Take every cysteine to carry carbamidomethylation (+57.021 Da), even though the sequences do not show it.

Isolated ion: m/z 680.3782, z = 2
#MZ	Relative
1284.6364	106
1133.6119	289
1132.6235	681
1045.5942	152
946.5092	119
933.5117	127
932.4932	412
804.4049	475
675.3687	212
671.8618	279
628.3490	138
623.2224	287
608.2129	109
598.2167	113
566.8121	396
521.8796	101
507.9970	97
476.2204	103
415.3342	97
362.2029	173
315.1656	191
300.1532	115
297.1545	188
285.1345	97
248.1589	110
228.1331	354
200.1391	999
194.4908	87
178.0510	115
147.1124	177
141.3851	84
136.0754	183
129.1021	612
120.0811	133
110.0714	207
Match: NISLKEAIEGGTK
Match confidence: 99%
Mods: none; Chemical formula: C58H102N16O21; Monoisotopic mass: 1358.7405 Da; Mass error: +1.0 ppm; Share of listed intensity explained: 68%; Bond coverage: 8 of 12; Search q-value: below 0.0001; From protein: Putative cysteine ligase BshC (bshC, A0ABN3Z9N7); Organism: Bacillus atrophaeus; Observed mass: 1358.742 Da; Residues whose order the peaks leave open: N1-I2, A7-E9
Annotation: 147.11 -> y1, 248.16 -> y2, 362.20 -> y4, 675.37 -> y7, 804.40 -> y8, 932.49 -> y9, 1045.59 -> y10, 1132.62 -> y11, 566.81 -> y11²⁺, 228.13 -> b2, 315.17 -> b3, 129.10 -> y1-H2O, 297.15 -> b3-H2O, 200.14 -> a2, 671.86 -> precursor-NH3²⁺, 300.15 -> IEG internal

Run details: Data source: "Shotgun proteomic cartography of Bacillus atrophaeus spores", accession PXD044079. Species sampled: Bacillus atrophaeus ATCC 9372. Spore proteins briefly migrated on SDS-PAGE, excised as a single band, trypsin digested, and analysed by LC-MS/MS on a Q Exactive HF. Sample details: strain: ATCC 9372; material: spores; extract: SDS-PAGE single band, trypsin digest. Protease for the digest: trypsin. Mass spectrometer used: Q Exactive HF.